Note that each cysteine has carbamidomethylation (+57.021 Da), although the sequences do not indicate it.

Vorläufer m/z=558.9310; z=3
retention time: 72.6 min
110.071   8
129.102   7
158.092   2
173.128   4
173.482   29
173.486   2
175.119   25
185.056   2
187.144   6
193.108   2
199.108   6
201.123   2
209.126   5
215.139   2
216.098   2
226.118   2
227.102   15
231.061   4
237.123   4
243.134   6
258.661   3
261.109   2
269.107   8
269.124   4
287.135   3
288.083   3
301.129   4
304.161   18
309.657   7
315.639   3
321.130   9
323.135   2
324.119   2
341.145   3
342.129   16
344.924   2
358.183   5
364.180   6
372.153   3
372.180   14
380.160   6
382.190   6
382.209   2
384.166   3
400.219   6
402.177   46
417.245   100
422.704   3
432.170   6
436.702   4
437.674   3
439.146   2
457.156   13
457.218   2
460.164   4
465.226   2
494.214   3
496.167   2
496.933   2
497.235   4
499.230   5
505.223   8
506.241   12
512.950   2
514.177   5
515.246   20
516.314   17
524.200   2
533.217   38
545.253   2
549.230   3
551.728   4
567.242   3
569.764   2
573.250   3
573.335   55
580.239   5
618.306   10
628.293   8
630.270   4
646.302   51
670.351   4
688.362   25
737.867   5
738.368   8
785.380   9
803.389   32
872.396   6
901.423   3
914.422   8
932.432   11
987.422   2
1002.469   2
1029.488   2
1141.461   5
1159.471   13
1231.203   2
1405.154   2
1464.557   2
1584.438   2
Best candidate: TYHMLPEDDGVLER
Certainty: near certain, 99%
Calculated monoisotopic mass: 1673.7719 Da
Precursor error: -0.4 ppm
Cleavages seen: 11 of 13
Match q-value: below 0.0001
From protein: Uncharacterized protein (CHLRE_09g416350v5, A8J513)
Position in protein: 169-182
Taxon: Chlamydomonas reinhardtii
Annotation:
mz,ion
110.07,imm. H
158.09,y1-NH3
175.12,y1
199.11,PE-CO internal
209.13,y3(2+)
215.14,LE-CO internal
227.10,PE internal
231.06,DD internal
237.12,a2
243.13,LE internal
258.66,y4(2+)
269.11,HM internal
287.14,y2-NH3
288.08,DDG internal
301.13,YH internal
304.16,y2
324.12,PED-H2O internal
342.13,PED internal
372.18,b6(2+)
382.19,HML internal
384.17,b3-H2O
400.22,y3-NH3
402.18,b3
417.25,y3
432.17,YHM internal
436.70,b7(2+)
457.16,PEDD internal
494.21,b8(2+)
505.22,a4
506.24,y9-H2O(2+)
514.18,PEDDG internal
515.25,y9(2+)
516.31,y4
533.22,b4
545.25,YHML internal
551.73,b9(2+)
573.34,y5
580.24,b10(2+)
618.31,a5
628.29,b5-H2O
646.30,b5
670.35,y6-H2O
688.36,y6
785.38,y7-H2O
803.39,y7
872.40,b7
914.42,y8-H2O
932.43,y8
987.42,b8
1029.49,y9
1141.46,b10-H2O
1159.47,b10

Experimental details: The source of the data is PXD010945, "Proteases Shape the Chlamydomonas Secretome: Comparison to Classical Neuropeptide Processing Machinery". The biological source of the sample is Chlamydomonas reinhardtii. The sample: material: soluble secretome of mating gametes; extract: SDS-PAGE gel slice, tryptic digest. For digestion, trypsin was used. Peptides were fragmented with HCD and the spectra were recorded on Orbitrap Fusion.